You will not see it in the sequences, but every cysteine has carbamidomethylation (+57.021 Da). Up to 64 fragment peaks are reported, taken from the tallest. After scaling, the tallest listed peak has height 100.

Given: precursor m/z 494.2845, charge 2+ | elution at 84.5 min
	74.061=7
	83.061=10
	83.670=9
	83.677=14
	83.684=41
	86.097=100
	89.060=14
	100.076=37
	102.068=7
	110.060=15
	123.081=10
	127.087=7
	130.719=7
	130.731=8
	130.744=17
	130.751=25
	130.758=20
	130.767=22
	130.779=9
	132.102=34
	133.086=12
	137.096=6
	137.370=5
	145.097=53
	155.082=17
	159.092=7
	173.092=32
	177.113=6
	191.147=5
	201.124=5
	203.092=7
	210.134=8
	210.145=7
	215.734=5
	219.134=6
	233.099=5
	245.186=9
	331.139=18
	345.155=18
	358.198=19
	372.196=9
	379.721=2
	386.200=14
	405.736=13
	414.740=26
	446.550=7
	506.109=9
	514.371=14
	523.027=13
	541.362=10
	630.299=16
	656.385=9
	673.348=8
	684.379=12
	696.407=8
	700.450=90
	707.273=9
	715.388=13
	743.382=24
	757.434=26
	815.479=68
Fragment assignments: 132.102 y1; 245.186 y2; 514.371 y4; 700.450 y5; 815.479 y6; 173.092 b2; 630.299 b5; 743.382 b6; 372.196 b6++; 155.082 b2-H2O; 145.097 a2; 715.388 a6; 74.061 Imm-T; 86.097 Imm-L/I; 159.092 Imm-W
Leading candidate: ATDWRLIL
Probability: 99%
Molecular formula: C46H74N12O12
Theoretical neutral mass: 986.5549 Da
Error: -0.5 ppm
Matched intensity: 46%
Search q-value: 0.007
Protein match: Cytochrome b-c1 complex subunit 10 (UQCR11, O14957)
Location: 35-42
Organism: Homo sapiens
Measured neutral mass: 986.554 Da
Residues whose order the peaks leave open: A1-T2

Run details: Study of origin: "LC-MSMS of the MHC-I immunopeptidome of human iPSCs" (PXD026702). Sample from Homo sapiens. Digestion protocol: none (no protease). Recorded on Q Exactive HF.